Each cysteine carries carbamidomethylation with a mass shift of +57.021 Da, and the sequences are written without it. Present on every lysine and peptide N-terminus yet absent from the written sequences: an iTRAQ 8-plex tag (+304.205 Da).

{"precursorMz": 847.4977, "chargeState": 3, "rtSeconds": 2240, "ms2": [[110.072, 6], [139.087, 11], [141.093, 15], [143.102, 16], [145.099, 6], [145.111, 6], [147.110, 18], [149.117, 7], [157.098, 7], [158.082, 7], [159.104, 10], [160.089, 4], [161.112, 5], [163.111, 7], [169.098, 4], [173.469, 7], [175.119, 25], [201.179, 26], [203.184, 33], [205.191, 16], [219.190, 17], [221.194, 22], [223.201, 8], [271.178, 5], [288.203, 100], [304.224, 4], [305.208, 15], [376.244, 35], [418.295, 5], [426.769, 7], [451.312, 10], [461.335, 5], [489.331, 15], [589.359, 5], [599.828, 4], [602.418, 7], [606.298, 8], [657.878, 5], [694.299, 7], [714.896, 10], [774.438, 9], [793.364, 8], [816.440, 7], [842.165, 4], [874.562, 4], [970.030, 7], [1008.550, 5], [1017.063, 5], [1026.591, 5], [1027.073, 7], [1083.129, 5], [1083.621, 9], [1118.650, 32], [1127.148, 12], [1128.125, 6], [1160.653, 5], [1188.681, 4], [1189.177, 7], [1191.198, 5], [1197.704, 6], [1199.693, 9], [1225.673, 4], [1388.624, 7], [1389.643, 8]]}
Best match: ALLGSKHKVCMDLR
Confidence: 0.99
Chemical formula: C90[13C]21H194N31[15N]3O28S2; Monoisotopic mass: 2539.4859 Da; Precursor mass error: -5.7 ppm; Intensity explained: 40%; Cleavages seen: 8 of 13; Neutral mass: 2539.471 Da
Explained peaks:
y1+: 175.119
y2+: 288.203
y5+: 694.299
y6+: 793.364
y7+: 1225.673
y11++: 970.030
y12++: 1026.591
y13++: 1083.129
b1+: 376.244
b2+: 489.331
b3+: 602.418
b8++: 874.562
b12++: 1127.148
y2-NH3+: 271.178
b12-NH3++: 1118.650
a2+: 461.335
imm. H: 110.072

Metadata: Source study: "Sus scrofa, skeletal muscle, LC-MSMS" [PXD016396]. Sample organism: Sus scrofa domesticus. Sample details: run type: fraction series; strain: Duroc x Landrace x Large White crossbred; material: longissimus dorsi skeletal muscle; multiplexed diets: control (1.31% lysine), lysine deficiency (0.83% lysine), lysine rescue, pooled reference; fraction: 10. The digesting enzyme was trypsin. Instrument used: Orbitrap Fusion. Fragmentation used: HCD.